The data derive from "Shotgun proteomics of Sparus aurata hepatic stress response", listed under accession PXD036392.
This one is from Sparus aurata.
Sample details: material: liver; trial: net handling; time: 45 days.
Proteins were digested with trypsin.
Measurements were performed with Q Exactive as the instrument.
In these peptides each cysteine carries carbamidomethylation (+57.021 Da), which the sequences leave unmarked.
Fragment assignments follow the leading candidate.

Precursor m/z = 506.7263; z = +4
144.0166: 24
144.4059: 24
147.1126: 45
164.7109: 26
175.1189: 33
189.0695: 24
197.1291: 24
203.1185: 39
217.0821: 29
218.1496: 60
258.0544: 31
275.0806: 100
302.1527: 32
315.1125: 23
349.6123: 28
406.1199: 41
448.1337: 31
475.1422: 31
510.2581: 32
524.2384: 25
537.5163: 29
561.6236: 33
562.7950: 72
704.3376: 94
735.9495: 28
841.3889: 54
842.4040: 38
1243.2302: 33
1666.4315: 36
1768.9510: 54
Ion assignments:
y(1)	147.1126
y(2)	218.1496
y(4)	510.2581
y(6)	704.3376
y(7)	841.3889
y(10)²⁺	562.7950
b(2)	275.0806
b(3)	406.1199
b(2)-NH3	258.0544
b(4)-H2O	475.1422
int(MG)	189.0695
int(SE)	217.0821
int(MGL)	302.1527
Plausible peptides:
1. NCMSEFMGLIHGHYEAK 99%
Modified residues: only the fixed ones; Elemental formula: C87H130N24O26S3; Calculated monoisotopic mass: 2022.8750 Da; Mass error: +0.5 ppm; Explained intensity: 55%; Bonds covered: 8 of 16; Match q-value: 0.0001; Protein match: Homogentisate 1,2-dioxygenase (HGD, A0A671WHY1); Organism: Sparus aurata; Neutral mass: 2022.876 Da; Order not shown by the fragments: N1-C2, S4-M7, G8-I10, G12-H13, Y14-E15